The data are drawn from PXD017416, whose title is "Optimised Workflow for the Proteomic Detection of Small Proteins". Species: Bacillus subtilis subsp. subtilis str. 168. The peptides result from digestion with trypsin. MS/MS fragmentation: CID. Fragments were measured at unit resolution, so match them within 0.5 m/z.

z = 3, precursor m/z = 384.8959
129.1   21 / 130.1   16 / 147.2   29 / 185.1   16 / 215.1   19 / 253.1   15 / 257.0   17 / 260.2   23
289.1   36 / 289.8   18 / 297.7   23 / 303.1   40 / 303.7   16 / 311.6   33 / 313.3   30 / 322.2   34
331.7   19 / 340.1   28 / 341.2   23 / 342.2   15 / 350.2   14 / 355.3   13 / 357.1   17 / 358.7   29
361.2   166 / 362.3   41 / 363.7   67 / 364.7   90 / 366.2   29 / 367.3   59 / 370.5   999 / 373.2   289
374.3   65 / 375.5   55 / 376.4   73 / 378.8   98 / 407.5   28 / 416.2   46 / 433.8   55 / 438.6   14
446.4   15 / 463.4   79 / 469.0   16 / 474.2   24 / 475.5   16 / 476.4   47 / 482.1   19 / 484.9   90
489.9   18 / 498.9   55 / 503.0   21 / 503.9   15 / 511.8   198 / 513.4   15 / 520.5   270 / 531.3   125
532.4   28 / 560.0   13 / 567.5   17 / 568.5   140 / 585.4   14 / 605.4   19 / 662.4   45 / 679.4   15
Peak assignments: 129.1: y1-H2O | 147.2: y1 | 260.2: y2 | 322.2: b3 | 340.1: b6++ | 361.2: y3 | 362.3: y3 M+1 | 378.8: precursor-H2O+++ | 416.2: y7++ | 474.2: y4 | 484.9: y8++ | 520.5: y9++ | 531.3: y5 | 532.4: y5 M+1
Peptide matches: {"LAHK(carb)EGLTLK": "70%", "(carb)-LAHKEGLTLK": "10%", "another sequence or form": "20%"}
The doubt is over which residue is modified.